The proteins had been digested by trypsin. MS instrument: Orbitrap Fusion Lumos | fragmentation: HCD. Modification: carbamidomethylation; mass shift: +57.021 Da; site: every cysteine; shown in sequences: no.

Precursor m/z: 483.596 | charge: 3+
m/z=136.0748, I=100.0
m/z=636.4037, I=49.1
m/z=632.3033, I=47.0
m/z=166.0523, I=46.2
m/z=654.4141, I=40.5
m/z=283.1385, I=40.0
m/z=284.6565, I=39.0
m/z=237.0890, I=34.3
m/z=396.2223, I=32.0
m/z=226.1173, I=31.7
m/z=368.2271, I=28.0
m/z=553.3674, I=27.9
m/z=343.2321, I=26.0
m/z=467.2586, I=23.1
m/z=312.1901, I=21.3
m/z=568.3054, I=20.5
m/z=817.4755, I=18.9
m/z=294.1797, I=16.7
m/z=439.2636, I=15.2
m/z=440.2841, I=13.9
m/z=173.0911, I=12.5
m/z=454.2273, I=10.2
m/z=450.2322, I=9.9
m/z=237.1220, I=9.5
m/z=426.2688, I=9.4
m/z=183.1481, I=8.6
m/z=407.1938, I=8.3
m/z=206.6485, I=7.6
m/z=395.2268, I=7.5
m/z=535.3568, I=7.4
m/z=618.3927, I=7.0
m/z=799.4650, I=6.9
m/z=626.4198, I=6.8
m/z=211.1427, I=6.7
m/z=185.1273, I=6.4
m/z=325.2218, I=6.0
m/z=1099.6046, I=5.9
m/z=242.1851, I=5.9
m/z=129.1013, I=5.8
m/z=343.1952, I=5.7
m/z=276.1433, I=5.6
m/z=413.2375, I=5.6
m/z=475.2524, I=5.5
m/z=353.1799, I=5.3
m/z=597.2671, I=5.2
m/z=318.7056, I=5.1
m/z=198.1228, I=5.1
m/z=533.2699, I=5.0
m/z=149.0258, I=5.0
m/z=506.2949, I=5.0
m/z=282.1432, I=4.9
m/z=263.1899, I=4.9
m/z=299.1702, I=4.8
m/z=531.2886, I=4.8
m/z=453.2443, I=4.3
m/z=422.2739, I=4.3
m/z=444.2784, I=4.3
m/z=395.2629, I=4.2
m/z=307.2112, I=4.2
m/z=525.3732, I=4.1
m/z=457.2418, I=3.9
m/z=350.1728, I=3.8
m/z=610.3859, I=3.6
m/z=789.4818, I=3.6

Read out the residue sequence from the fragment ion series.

The precursor has m/z 483.596 and charge 3+, which gives a neutral mass of 1447.766 Da.

The y series is read from the C-terminus and starts from water plus a proton (19.018):
y1 166.0523: +147.0345 = M(+15.99)
y2 237.0890: +71.0367 = A
y3 350.1728: +113.0838 = L/I
y4 407.1938: +57.0210 = G
y6 632.3033: +225.1095 = possibly P + Q
Between the last y ion and the whole peptide (MH+): 816.47 = a gap, left open

The b series goes from the N-terminus, and its starting value is a proton (1.007):
b2 242.1851: +241.1778 = possibly K + L/I
b3 343.2321: +101.0470 = T
b4 440.2841: +97.0520 = P
b5 553.3674: +113.0833 = L/I
b6 654.4141: +101.0467 = T
b7 817.4755: +163.0614 = Y
b ion 1099.6046: +282.1291 = a gap, left open
From the end of the b ladder to the whole peptide (MH+, less water): 331.16 = a gap, left open

What the steps support is [241.1778]TPLTY[225.1095]GLAM(+15.99); they leave the rest open. L is written for L/I.

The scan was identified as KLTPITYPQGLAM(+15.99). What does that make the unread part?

KL accounts for the 241.1778 gap (calc. 241.179).
PQ accounts for the 225.1095 gap (calc. 225.111).
The peptide's calculated mass is 1447.774 Da.

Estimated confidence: very strong
Explained peaks: 136.07: Imm-Y, 166.05: y1, 173.09: y2-CH4SO, 183.15: internal PI-CO, 185.13: internal LA, 198.12: internal PQ-CO, 211.14: internal PI, 226.12: internal PQ, 237.09: y2, 242.19: b2, 283.14: internal PQG, 294.18: internal LTP-H2O, 299.17: internal QGL, 312.19: internal LTP, 318.71: b6-H2O²⁺, 325.22: b3-H2O, 343.20: y4-CH4SO, 343.23: b3, 350.17: y3, 396.22: internal PQGL, 407.19: y4, 413.24: internal TPIT, 422.27: b4-H2O, 440.28: b4, 467.26: internal PQGLA, 475.25: internal PITY, 525.37: a5, 535.36: b5-H2O, 553.37: b5, 568.31: y6-CH4SO, 626.42: a6, 632.30: y6, 636.40: b6-H2O, 654.41: b6, 789.48: a7, 799.47: b7-H2O, 817.48: b7, 1099.60: b10